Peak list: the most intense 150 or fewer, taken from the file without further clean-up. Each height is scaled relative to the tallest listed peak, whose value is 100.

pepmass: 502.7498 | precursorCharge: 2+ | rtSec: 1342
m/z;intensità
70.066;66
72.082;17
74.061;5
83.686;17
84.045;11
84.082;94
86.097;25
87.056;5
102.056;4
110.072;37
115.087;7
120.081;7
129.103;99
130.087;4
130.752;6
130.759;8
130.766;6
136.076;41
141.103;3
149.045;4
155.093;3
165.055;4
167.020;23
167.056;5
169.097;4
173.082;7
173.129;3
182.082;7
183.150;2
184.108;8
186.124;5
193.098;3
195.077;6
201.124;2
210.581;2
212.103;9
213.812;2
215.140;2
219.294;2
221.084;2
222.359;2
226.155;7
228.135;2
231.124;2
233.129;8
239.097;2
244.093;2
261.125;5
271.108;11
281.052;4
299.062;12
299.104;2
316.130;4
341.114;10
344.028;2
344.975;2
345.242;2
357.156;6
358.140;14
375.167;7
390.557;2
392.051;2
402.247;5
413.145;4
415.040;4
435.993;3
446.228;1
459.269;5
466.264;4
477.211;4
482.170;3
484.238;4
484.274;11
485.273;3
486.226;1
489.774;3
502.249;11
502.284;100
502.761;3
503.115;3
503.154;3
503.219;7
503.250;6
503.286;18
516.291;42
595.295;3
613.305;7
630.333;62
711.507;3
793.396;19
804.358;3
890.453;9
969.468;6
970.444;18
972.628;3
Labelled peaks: y4 at 402.247 | y5 at 459.269 | y6 at 516.291 | y7 at 630.333 | y8 at 793.396 | y9 at 890.453 | b2 at 212.103 | b3 at 375.167 | y7-NH3 at 613.305 | b2-NH3 at 195.077 | b3-H2O at 357.156 | b3-NH3 at 358.140 | a1 at 87.056 | a2 at 184.108 | imm. P at 70.066 | imm. V at 72.082 | imm. Y at 136.076
What it could be:
1. NPYNGGGRVA (almost certain)
Formula: C42H65N15O14
Calculated mass: 1003.4835 Da
Precursor error: +1.5 ppm
Backbone bonds with an ion: 6 of 9
Protein's organism: Homo sapiens

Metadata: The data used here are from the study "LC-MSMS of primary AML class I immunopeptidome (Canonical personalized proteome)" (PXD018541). Origin (species): Homo sapiens. Sample details: material: leukemic blasts; clinical group: acute myeloid leukemia; extract: MHC class I peptides. Digestion protocol: none (no protease). The data come from Q Exactive HF.